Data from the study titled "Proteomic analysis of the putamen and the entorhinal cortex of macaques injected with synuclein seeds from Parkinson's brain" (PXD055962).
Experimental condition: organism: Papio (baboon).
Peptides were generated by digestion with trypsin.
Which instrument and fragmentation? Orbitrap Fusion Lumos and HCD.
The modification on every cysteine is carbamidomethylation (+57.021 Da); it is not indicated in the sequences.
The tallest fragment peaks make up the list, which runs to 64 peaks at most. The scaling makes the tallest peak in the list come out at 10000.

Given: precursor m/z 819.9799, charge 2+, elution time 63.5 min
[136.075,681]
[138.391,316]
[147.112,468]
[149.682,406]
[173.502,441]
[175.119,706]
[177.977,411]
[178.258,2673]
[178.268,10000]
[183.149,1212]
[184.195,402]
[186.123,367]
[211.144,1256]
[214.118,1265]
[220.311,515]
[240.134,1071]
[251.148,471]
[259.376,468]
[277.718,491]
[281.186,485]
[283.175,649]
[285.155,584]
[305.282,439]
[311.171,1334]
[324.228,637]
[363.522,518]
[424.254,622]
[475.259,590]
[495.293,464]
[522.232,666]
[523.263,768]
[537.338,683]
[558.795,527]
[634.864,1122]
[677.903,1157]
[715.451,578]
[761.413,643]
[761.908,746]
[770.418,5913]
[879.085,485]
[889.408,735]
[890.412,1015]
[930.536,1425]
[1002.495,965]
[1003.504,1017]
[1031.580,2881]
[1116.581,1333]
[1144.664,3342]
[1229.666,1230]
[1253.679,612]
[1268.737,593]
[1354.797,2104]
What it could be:
1) VNAPILTNTTLNVIR (confidence 0.99)
Calculated mass: 1637.9465 Da | Precursor mass error: -0.7 ppm | Backbone bonds with an ion: 7 of 14 | From protein: VPS50 subunit of EARP/GARPII complex (VPS50, A0A2I3LUI3) | Residues: 629-643 | Observed mass: 1637.945 Da
Peak labels:
[136.075,681] = unknown
[138.391,316] = unknown
[147.112,468] = unknown
[149.682,406] = unknown
[173.502,441] = unknown
[175.119,706] = y1
[177.977,411] = unknown
[178.258,2673] = unknown
[178.268,10000] = unknown
[183.149,1212] = unknown
[184.195,402] = unknown
[186.123,367] = a2
[211.144,1256] = unknown
[214.118,1265] = b2
[220.311,515] = unknown
[240.134,1071] = unknown
[251.148,471] = unknown
[259.376,468] = unknown
[277.718,491] = unknown
[281.186,485] = unknown
[283.175,649] = unknown
[285.155,584] = b3
[305.282,439] = unknown
[311.171,1334] = unknown
[324.228,637] = internal PIL
[363.522,518] = unknown
[424.254,622] = unknown
[475.259,590] = unknown
[495.293,464] = b5
[522.232,666] = unknown
[523.263,768] = unknown
[537.338,683] = unknown
[558.795,527] = unknown
[634.864,1122] = unknown
[677.903,1157] = y12++
[715.451,578] = y6
[761.413,643] = unknown
[761.908,746] = unknown
[770.418,5913] = unknown
[879.085,485] = unknown
[889.408,735] = unknown
[890.412,1015] = unknown
[930.536,1425] = y8
[1002.495,965] = unknown
[1003.504,1017] = unknown
[1031.580,2881] = y9
[1116.581,1333] = unknown
[1144.664,3342] = y10
[1229.666,1230] = unknown
[1253.679,612] = unknown
[1268.737,593] = unknown
[1354.797,2104] = y12